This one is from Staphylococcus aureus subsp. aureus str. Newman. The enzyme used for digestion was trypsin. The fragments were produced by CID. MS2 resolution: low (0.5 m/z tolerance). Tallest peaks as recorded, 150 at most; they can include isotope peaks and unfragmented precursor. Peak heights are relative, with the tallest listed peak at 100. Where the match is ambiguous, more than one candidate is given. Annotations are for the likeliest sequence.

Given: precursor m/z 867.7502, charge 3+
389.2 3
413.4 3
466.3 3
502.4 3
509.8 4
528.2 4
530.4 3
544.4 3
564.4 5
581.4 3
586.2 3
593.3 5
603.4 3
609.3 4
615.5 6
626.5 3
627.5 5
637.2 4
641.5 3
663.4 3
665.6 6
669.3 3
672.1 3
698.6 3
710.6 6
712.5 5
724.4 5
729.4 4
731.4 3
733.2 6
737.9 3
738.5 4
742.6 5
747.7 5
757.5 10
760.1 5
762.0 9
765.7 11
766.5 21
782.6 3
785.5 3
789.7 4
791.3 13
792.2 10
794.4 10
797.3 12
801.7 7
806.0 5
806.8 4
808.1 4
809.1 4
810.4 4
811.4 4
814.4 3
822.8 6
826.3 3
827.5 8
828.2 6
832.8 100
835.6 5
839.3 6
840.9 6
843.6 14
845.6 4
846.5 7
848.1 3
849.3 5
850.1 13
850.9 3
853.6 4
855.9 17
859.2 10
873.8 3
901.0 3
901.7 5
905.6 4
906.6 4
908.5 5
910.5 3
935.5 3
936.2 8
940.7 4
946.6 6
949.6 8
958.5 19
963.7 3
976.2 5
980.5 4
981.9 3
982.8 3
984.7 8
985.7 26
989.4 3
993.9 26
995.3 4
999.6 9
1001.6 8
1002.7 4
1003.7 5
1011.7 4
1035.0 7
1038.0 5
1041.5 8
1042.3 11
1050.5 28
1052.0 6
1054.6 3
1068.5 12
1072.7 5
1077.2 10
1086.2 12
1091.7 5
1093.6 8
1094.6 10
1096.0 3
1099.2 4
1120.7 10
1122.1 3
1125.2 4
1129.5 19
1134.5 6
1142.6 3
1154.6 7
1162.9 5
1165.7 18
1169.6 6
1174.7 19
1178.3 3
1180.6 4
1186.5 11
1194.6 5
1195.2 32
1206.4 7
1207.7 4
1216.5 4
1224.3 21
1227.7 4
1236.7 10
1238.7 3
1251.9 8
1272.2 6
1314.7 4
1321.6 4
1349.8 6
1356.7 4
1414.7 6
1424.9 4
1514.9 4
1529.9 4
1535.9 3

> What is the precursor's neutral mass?
The expression (m/z − 1.00728) × 3 evaluates to 2600.229 Da.

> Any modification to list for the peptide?
Yes. Modification(s): oxidation on M15 and a heavy SILAC label on K23.

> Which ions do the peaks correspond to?
466.3 = y4, 958.5 = y16(2+), 993.9 = y17(2+) +A, 1050.5 = y18(2+) +L, 1086.2 = y19(2+) +A, 1129.5 = y20(2+) +S, 1195.2 = y21(2+) +M, 797.3 = y21(3+), 502.4 = b5, 1414.7 = b13, 765.7 = b14(2+) +D, 1068.5 = b19(2+), 1174.7 = b21(2+) +LV, 1224.3 = b22(2+) +V, 794.4 = y7-NH3, 1041.5 = y18-H2O(2+), 1077.2 = y19-H2O(2+), 1165.7 = b21-H2O(2+)

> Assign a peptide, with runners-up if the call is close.
VLMSALANAEHNYDM(+15.99)NTDELVVK(+8.01)
Probability: 99%

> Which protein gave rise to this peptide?
Large ribosomal subunit protein uL22 (rplV, A6QJ87), residues 50 to 72.